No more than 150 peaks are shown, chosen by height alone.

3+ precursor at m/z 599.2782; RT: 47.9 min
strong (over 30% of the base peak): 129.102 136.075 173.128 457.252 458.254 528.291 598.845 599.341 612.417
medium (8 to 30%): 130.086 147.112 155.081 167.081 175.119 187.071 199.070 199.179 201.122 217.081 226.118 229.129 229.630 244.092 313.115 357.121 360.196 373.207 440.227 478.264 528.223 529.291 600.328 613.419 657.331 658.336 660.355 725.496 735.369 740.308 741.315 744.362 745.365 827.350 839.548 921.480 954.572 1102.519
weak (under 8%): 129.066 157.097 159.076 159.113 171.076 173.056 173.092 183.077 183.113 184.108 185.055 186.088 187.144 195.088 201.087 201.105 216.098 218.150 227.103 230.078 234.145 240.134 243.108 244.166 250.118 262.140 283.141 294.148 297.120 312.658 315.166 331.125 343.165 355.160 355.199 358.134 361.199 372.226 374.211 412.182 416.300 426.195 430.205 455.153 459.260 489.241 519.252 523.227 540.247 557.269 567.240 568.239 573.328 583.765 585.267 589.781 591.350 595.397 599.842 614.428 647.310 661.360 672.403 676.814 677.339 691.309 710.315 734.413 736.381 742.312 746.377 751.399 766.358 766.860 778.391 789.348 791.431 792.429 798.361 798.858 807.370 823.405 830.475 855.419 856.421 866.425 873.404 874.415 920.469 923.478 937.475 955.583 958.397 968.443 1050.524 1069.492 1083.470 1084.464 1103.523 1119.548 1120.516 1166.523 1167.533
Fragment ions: a2 at 173.128, y1-18 at 129.102, imm Y at 136.075, y1 at 147.112, b2 at 201.122, y1-17 at 130.086, y9-64 at 1102.519, y9 at 1166.523, y2 at 294.148, y9-64 isotope at 1103.523, y11^2 at 676.814, y14^2 at 798.361, y8^2 at 540.247, y9^2 at 583.765, b4-18 at 355.160, b2-18 at 183.113, b5-18 at 426.195, y14-64^2 isotope at 766.860, y9 isotope at 1167.533, y14-64^2 at 766.358, y14^2 isotope at 798.858, y14-18^2 at 789.348
Assignment: SLDGASVSENHEIYM[Oxidation]K
Chance of being right: 90%
Alternatives: none found
Mods: oxidation on M15
Formula: C75H118N20O29S
Theoretical neutral mass: 1794.8094 Da
Mass error: +1.9 ppm
Matched intensity: 20%
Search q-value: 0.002
Observed mass: 1794.813 Da
Stretches of unproven order: S1-L2, D3-A5, S6-V7, E9-Y14
Probable second peptide in the scan: KVEYTLGEESEAPGQR, charge 3, m/z 598.29; its peaks: y1 at 175.119, y4 at 457.252, y5 at 528.291, y6 at 657.331, b6 at 734.413, y7 at 744.362, b7 at 791.431, y8 at 873.404

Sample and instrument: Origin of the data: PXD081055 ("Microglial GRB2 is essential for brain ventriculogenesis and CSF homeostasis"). Species of origin: Mus musculus. Conditions of this sample: material: whole brain; genotype: wild type (Grb2 fl/fl control). Digestion: trypsin. Note that the data were acquired on Q Exactive Plus with HCD fragmentation.